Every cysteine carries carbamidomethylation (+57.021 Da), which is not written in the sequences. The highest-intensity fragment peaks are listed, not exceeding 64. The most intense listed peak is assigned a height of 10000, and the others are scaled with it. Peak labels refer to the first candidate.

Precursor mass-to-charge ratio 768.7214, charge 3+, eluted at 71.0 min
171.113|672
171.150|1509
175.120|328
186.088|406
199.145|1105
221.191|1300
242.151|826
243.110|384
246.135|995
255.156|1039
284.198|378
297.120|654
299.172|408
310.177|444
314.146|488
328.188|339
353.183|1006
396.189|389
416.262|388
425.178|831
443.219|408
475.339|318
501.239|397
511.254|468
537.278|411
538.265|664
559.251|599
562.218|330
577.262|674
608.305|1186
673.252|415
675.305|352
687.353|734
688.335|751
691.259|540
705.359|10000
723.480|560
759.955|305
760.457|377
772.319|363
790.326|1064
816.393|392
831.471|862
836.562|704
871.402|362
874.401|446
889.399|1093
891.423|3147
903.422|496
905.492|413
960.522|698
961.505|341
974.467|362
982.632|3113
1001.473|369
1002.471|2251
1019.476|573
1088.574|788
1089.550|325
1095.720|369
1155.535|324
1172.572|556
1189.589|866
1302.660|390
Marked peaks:
* 310.177 = y2
* 511.254 = y4
* 608.305 = y5
* 705.359 = y6
* 353.183 = y6++
* 891.423 = y8
* 1019.476 = y9
* 1189.589 = y11
* 199.145 = b2
* 328.188 = b3
* 443.219 = b4
* 675.305 = b6
* 790.326 = b7
* 889.399 = b8
* 687.353 = y6-H2O
* 688.335 = y6-NH3
* 816.393 = y7-H2O
* 874.401 = y8-NH3
* 1001.473 = y9-H2O
* 501.239 = y9-H2O++
* 772.319 = b7-H2O
* 171.150 = a2
* 171.113 = internal LG
* 186.088 = internal QG
* 242.151 = internal LQ
* 284.198 = internal ILG
* 299.172 = internal GLQ
* 396.189 = internal PPSN
* 559.251 = internal PPSNY
Peptide: VVEDMTDVILGLQGEPPSNYK - 99%
Formula: C101H162N24O35S; Monoisotopic mass: 2303.1355 Da; Bonds covered: 13 of 20; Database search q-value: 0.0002; Order not shown by the fragments: M5-T6, G11-L12, G14-E15, S18-N19, Y20-K21

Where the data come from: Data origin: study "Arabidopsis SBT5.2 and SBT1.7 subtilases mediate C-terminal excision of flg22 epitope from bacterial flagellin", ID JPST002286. Experimental condition: organism: Arabidopsis thaliana; strain: Columbia; material: submerged culture medium; genotype: wild type; medium: B5 liquid medium with 1% sucrose; extract: Lys-C/trypsin digest. The digest was prepared with trypsin. Data were collected with HCD fragmentation on Q Exactive.